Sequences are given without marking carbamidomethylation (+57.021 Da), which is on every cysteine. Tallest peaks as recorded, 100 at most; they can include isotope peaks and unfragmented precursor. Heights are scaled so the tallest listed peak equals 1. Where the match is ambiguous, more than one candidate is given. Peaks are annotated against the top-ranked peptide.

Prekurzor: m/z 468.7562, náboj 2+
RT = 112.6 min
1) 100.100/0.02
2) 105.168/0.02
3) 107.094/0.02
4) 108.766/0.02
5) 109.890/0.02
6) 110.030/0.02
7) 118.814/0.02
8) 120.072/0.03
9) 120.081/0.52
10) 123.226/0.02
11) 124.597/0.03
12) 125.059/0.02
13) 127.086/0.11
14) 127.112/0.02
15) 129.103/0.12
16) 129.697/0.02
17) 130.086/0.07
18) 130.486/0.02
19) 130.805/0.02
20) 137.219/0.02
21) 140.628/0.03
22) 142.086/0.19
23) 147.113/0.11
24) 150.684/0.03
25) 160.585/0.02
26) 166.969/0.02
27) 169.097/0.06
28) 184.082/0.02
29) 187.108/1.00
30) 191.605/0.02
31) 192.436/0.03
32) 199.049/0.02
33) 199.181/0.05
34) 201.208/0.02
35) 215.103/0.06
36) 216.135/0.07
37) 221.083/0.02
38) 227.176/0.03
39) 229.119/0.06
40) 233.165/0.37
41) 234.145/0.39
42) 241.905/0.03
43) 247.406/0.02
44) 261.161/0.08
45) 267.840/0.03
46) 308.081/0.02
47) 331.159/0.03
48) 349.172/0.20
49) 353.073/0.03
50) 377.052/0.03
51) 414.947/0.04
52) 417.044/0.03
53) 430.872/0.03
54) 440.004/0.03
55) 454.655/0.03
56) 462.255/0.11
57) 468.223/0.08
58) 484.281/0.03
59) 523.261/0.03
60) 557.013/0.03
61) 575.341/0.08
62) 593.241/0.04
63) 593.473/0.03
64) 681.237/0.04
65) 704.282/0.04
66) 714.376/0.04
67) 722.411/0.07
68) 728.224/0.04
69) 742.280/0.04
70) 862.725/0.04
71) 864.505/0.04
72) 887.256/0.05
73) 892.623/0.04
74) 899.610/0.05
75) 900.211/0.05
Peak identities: 187.108 = a2+; 120.081 = immonium F; 234.145 = y2+; 233.165 = internal FI-CO; 349.172 = y3+; 129.103 = y1-H2O+; 147.113 = y1+; 462.255 = y4+; 261.161 = internal FI; 575.341 = y5+; 130.086 = y1-NH3+; 216.135 = y2-H2O+; 722.411 = y6+; 215.103 = b2+; 229.119 = internal LD; 199.181 = internal IL-CO; 331.159 = y3-H2O+; 227.176 = internal IL
Call: DVFILDSK (near certain, 99%)
Modifications: none; Chemical formula: C43H69N9O14; Theoretical neutral mass: 935.4964 Da; Mass error: +1.5 ppm; Bond coverage: 6 of 7; Protein match: Actin-modulator (MGAL_10B002664, A0A8B6D0L8); Species: Mytilus galloprovincialis; Precursor neutral mass: 935.498 Da; Order taken from the database: D1-V2

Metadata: Species sampled: Mytilus galloprovincialis. Experimental condition: run type: fraction series; material: hemocytes; tmt mix: 5 control and 5 Vibrio splendidus infected pools; fraction: high pH fraction 1. Digested with trypsin. Data acquired on LTQ Orbitrap Elite.